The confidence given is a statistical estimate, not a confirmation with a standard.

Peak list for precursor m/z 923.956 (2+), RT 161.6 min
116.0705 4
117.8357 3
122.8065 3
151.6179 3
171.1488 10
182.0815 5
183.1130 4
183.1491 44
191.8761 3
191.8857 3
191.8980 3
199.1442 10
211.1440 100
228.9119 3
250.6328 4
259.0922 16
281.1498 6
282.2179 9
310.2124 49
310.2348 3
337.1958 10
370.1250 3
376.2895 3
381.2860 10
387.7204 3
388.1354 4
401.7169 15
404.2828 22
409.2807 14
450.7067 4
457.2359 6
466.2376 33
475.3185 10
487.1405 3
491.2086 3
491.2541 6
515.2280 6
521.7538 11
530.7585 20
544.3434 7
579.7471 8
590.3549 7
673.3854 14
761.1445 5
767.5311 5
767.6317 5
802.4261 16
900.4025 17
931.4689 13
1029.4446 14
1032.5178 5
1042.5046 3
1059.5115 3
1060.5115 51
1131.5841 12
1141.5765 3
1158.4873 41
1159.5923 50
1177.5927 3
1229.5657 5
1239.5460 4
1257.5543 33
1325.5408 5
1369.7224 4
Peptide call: (tmtpro)-VAS(ph)EEEEVPLVVY [99%]
Modified residues: a TMTpro tag on the N-terminus and phosphorylation on S3
Elemental formula: C74[13C]7H129N14[15N]2O30P
Calculated monoisotopic mass: 1845.8974 Da
Cleavages seen: 8 of 12
Protein: Synaptopodin (Synpo, Q8CC35)
Location: 256-268
Precursor neutral mass: 1845.897 Da
Matched peaks:
182.0815: y1 +Y
281.1498: y2 +V
590.3549: y5 +PLV
404.2828: b1 +(tmtpro)-V
475.3185: b2 +A
900.4025: b5 +S(ph)EE
1029.4446: b6 +E
1158.4873: b7 +E
1257.5543: b8 +V
544.3434: b3-H3PO4
673.3854: b4-H3PO4
802.4261: b5-H3PO4
931.4689: b6-H3PO4
1060.5115: b7-H3PO4
1239.5460: b8-H2O
1369.7224: b10-H3PO4
376.2895: a1
1229.5657: a8
310.2124: internal VPL
370.1250: internal EEE-H2O
388.1354: internal EEE
409.2807: internal VPLV

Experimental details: Species sampled: Mus musculus. Experimental condition: material: whole brain; time: postnatal day 21; extract: phosphopeptide immunoaffinity enrichment. Protease: trypsin. Precursors were fragmented using HCD; instrument: Orbitrap Fusion.